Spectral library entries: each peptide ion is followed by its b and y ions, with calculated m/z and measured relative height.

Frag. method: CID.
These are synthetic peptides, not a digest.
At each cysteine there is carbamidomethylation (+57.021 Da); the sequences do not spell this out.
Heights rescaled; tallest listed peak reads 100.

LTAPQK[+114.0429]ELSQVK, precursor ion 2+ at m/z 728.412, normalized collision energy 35
(246.1812) 2 (y2)
(374.2398) 2 (y3)
(383.2289) 3 (b4)
(461.2718) 6 (y4)
(511.2875) 1 (b5)
(537.3011) 2 (y8 2+)
(541.7957) 1 (b9 2+)
(574.3559) 4 (y5)
(585.8275) 100 (y9 2+)
(605.8250) 5 (b10 2+)
(621.3461) 57 (y10 2+)
(655.3591) 2 (b11 2+)
(671.8699) 29 (y11 2+)
(703.3985) 4 (y6)
(753.4254) 2 (b6)
(882.4680) 2 (b7)
(945.5364) 4 (y7)
(995.5520) 3 (b8)
(1073.5950) 1 (y8)
(1170.6477) 7 (y9)
(1210.6426) 2 (b10)
(1241.6848) 2 (y10)
(1309.7111) 5 (b11)

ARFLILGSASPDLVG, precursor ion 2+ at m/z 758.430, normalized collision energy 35
(488.2980) 3 (b4)
(500.2715) 18 (y5)
(587.3035) 11 (y6)
(601.3820) 20 (b5)
(614.8379) 17 (b12 2+)
(658.3406) 7 (y7)
(671.3799) 29 (b13 2+)
(714.4661) 20 (b6)
(720.9141) 100 (b14 2+)
(722.9116) 2 (y14 2+)
(771.4875) 5 (b7)
(802.3941) 9 (y9)
(858.5196) 7 (b8)
(915.4782) 13 (y10)
(929.5567) 19 (b9)
(1016.5887) 35 (b10)
(1028.5623) 3 (y11)
(1228.6685) 5 (b12)
(1288.7147) 1 (y13)
(1341.7526) 6 (b13)

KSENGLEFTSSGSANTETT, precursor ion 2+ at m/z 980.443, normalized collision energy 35
(345.1768) 4 (b3)
(350.1558) 3 (y3)
(451.2035) 4 (y4)
(459.2198) 4 (b4)
(503.7456) 3 (b9 2+)
(516.2413) 3 (b5)
(547.2617) 9 (b10 2+)
(565.2464) 9 (y5)
(619.2884) 4 (b12 2+)
(629.3253) 38 (b6)
(636.2835) 7 (y6)
(662.8044) 3 (b13 2+)
(698.3230) 4 (b14 2+)
(723.3156) 12 (y7)
(755.3444) 6 (b15 2+)
(758.3679) 87 (b7)
(780.3370) 26 (y8)
(805.8683) 13 (b16 2+)
(867.3690) 38 (y9)
(870.3896) 71 (b17 2+)
(905.4363) 100 (b8)
(920.9134) 100 (b18 2+)
(954.4011) 94 (y10)
(1006.4840) 78 (b9)
(1055.4487) 57 (y11)
(1093.5160) 54 (b10)
(1180.5481) 49 (b11)
(1202.5172) 62 (y12)
(1237.5696) 19 (b12)
(1324.6016) 31 (b13)
(1331.5597) 26 (y13)
(1395.6387) 44 (b14)
(1444.6438) 1 (y14)
(1501.6653) 7 (y15)
(1509.6816) 26 (b15)
(1610.7292) 18 (b16)
(1615.7083) 4 (y16)
(1739.7719) 9 (b17)

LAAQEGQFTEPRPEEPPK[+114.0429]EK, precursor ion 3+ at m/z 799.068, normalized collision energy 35
(256.1656) 1 (b3)
(384.2242) 3 (b4)
(485.7456) 2 (y7 2+)
(513.2667) 5 (b5)
(534.2720) 1 (y8 2+)
(570.2882) 2 (b6)
(612.3226) 1 (y9 2+)
(660.8489) 100 (y10 2+)
(664.8333) 1 (b12 2+)
(698.3468) 3 (b7)
(712.3988) 10 (y5)
(713.3597) 3 (b13 2+)
(725.3702) 14 (y11 2+)
(775.8941) 32 (y12 2+)
(777.8810) 3 (b14 2+)
(841.4414) 3 (y6)
(842.4023) 3 (b15 2+)
(845.4152) 3 (b8)
(849.4283) 36 (y13 2+)
(913.4576) 11 (y14 2+)
(941.9683) 48 (y15 2+)
(946.4629) 4 (b9)
(1006.4896) 94 (y16 2+)
(1067.5367) 3 (y8)
(1070.5189) 12 (y17 2+)
(1075.5055) 8 (b10)
(1106.0375) 25 (y18 2+)
(1141.5560) 4 (y19 2+)
(1172.5582) 1 (b11)
(1320.6907) 1 (y10)

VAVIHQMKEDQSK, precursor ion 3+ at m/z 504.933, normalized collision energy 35
(171.1128) 10 (b2)
(234.1448) 1 (y2)
(260.6657) 1 (b5 2+)
(270.1812) 7 (b3)
(362.2034) 4 (y3)
(367.6876) 1 (y6 2+)
(383.2653) 3 (b4)
(390.2153) 2 (b7 2+)
(433.2078) 4 (y7 2+)
(454.2628) 2 (b8 2+)
(477.2303) 5 (y4)
(497.2371) 10 (y8 2+)
(520.3242) 2 (b5)
(565.7666) 26 (y9 2+)
(576.2975) 11 (b10 2+)
(606.2729) 4 (y5)
(622.3086) 45 (y10 2+)
(648.3828) 4 (b6)
(671.8428) 100 (y11 2+)
(683.8428) 3 (b12 2+)
(707.3614) 36 (y12 2+)
(734.3679) 1 (y6)
(779.4233) 2 (b7)
(865.4084) 1 (y7)

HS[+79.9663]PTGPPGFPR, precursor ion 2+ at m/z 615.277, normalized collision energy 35
(175.1190) 1 (y1)
(272.1717) 12 (y2)
(287.1608) 4 (y5 2+)
(305.0645) 47 (b2)
(335.6872) 2 (y6 2+)
(402.1173) 1 (b3)
(406.1604) 1 (b8 2+)
(414.7218) 1 (y8 2+)
(419.2401) 4 (y3)
(463.2481) 3 (y9 2+)
(476.2616) 6 (y4)
(479.6946) 1 (b9 2+)
(503.1650) 1 (b4)
(546.7473) 2 (y10 2+)
(560.1865) 8 (b5)
(573.3143) 6 (y5)
(657.2392) 1 (b6)
(670.3671) 28 (y6)
(727.3886) 24 (y7)
(754.2920) 1 (b7)
(828.4363) 7 (y8)
(925.4890) 100 (y9)
(958.3818) 7 (b9)
(1092.4874) 7 (y10)

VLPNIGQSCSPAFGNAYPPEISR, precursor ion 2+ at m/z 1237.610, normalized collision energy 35
(537.3395) 1 (b5)
(601.3304) 2 (y5)
(698.3832) 77 (y6)
(722.4196) 1 (b7)
(861.4465) 9 (y7)
(932.4836) 4 (y8)
(969.4822) 2 (b9)
(1025.9862) 2 (y19 2+)
(1046.5265) 2 (y9)
(1056.5143) 6 (b10)
(1103.5480) 11 (y10)
(1131.5341) 100 (y21 2+)
(1188.0760) 3 (y22 2+)
(1224.6041) 2 (b12)
(1250.6165) 4 (y11)
(1371.6726) 5 (b13)
(1418.7063) 13 (y13)
(1505.7383) 6 (y14)
(1542.7369) 2 (b15)
(1613.7740) 5 (b16)
(1665.7689) 2 (y15)
(1752.8010) 6 (y16)
(1776.8374) 46 (b17)
(1873.8901) 1 (b18)
(1937.8810) 6 (y18)

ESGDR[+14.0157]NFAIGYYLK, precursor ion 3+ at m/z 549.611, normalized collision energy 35
(322.1761) 1 (y5 2+)
(378.7182) 25 (y6 2+)
(410.6828) 2 (b7 2+)
(414.2367) 11 (y7 2+)
(423.2602) 4 (y3)
(446.2014) 15 (b8 2+)
(487.7709) 4 (y8 2+)
(502.7434) 9 (b9 2+)
(531.2542) 4 (b10 2+)
(586.3235) 12 (y4)
(629.8508) 2 (y10 2+)
(643.3450) 100 (y5)
(687.3643) 1 (y11 2+)
(694.3175) 6 (b12 2+)
(715.8750) 9 (y12 2+)
(756.4291) 89 (y6)
(827.4662) 21 (y7)
(891.3955) 2 (b8)

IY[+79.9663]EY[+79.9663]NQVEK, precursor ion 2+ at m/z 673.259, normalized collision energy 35
(276.1554) 9 (y2)
(357.1210) 52 (b2)
(375.2238) 8 (y3)
(430.6811) 2 (y6 2+)
(486.1636) 21 (b3)
(503.2824) 8 (y4)
(616.7172) 21 (y8 2+)
(617.3253) 21 (y5)
(729.1932) 9 (b4)
(843.2362) 9 (b5)
(860.3550) 28 (y6)
(971.2947) 33 (b6)
(989.3976) 100 (y7)
(1070.3632) 9 (b7)
(1199.4058) 11 (b8)
(1232.4272) 19 (y8)